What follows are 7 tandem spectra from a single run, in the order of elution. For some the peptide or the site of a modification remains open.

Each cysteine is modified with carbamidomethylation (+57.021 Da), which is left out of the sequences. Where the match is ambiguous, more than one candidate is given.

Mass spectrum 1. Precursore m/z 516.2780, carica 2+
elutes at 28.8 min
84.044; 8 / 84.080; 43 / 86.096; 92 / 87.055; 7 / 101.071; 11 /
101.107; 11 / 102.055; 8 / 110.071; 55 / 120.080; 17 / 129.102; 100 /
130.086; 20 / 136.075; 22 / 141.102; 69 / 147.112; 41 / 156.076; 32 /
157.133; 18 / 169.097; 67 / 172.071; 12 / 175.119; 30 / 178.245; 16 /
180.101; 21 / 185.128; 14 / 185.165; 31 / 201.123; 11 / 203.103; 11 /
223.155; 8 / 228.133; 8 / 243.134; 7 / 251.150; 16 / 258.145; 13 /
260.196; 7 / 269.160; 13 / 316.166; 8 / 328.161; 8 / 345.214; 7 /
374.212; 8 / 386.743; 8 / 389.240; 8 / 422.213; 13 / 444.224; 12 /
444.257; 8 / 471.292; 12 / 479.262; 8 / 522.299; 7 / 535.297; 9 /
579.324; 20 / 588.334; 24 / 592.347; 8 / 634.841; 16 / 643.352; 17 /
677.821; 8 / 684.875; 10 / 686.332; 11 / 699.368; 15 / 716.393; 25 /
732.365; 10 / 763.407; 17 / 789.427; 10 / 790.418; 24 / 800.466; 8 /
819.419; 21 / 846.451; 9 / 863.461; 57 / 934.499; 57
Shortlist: not identified

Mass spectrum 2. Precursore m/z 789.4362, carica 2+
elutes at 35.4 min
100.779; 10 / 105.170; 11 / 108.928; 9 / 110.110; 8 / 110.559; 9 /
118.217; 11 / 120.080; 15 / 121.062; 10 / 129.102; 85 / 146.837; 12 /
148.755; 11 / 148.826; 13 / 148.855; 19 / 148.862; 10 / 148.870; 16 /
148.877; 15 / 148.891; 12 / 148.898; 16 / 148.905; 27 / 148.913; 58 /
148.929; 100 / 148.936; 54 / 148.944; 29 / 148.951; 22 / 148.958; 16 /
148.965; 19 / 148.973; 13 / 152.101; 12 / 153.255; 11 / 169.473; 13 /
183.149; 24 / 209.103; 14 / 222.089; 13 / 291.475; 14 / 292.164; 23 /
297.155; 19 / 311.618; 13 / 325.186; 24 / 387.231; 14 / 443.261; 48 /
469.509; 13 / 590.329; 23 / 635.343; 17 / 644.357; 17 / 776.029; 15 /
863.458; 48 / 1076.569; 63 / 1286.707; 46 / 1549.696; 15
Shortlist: no reliable match

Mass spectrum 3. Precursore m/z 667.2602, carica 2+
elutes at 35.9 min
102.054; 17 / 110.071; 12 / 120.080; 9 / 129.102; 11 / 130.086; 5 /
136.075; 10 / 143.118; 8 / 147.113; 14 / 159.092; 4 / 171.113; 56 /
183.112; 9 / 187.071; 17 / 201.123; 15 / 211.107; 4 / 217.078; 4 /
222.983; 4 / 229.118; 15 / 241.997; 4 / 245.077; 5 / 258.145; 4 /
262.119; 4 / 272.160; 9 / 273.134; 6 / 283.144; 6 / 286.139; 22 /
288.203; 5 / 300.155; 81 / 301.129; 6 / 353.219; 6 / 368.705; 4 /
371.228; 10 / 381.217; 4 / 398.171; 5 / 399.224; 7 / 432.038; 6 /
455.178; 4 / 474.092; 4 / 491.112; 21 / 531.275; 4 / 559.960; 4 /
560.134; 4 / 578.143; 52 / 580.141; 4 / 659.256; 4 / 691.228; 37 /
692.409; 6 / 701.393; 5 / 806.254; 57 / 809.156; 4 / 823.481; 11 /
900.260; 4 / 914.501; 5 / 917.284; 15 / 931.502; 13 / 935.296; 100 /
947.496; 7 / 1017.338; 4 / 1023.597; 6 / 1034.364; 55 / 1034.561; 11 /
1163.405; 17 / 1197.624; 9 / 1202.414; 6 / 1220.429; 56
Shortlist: unknown

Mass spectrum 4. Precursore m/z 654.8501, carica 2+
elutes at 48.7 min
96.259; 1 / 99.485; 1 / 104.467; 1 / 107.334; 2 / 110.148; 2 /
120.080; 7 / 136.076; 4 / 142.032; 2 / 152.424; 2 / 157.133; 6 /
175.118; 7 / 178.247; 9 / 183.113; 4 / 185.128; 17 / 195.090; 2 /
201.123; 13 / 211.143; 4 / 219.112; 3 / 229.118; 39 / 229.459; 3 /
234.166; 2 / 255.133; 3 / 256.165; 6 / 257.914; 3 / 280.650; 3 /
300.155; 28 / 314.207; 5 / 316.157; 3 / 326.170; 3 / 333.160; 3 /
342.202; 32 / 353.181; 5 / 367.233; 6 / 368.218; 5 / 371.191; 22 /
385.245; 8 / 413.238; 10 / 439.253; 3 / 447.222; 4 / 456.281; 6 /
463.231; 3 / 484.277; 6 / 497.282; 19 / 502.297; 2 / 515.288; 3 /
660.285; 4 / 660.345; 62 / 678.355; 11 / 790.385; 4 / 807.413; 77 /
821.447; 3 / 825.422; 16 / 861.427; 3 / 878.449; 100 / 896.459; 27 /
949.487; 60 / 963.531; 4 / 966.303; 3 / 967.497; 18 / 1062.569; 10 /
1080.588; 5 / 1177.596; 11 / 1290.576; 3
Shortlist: no confident match

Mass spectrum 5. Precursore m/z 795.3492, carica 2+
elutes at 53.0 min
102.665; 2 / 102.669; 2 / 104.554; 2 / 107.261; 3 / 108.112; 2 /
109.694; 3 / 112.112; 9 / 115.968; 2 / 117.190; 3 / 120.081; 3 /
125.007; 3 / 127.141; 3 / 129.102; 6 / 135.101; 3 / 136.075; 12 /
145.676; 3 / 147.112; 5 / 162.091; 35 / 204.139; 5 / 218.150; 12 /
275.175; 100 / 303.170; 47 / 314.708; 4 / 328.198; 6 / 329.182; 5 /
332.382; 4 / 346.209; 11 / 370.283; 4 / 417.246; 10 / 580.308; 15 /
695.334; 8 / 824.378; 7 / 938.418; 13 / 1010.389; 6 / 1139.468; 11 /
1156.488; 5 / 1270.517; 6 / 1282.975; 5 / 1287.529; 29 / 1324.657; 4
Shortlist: not identified

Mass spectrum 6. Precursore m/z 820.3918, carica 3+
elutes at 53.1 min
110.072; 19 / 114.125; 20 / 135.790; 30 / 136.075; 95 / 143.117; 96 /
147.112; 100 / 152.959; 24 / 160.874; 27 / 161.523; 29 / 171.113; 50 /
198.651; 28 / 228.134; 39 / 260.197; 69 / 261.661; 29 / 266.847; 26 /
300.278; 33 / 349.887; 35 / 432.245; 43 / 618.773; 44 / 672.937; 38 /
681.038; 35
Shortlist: unidentified

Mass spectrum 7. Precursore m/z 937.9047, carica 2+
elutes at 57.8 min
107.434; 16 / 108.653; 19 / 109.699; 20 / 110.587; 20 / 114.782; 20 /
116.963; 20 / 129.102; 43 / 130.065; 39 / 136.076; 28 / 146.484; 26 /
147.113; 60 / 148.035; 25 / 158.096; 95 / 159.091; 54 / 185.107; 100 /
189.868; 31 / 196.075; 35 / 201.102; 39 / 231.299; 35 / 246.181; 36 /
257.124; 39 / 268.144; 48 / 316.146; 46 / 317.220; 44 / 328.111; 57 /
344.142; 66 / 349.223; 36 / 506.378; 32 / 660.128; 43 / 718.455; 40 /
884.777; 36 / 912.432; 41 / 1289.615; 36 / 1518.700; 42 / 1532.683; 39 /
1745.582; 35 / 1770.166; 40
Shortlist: no peptide assigned

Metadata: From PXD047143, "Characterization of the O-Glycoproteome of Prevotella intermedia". The biological source of the sample is Prevotella intermedia ATCC 25611 = DSM 20706. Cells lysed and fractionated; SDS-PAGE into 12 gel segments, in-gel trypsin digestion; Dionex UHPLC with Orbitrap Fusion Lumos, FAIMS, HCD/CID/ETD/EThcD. The sample: strain: ATCC 25611. Protease used: trypsin. MS instrument: Orbitrap Fusion Lumos.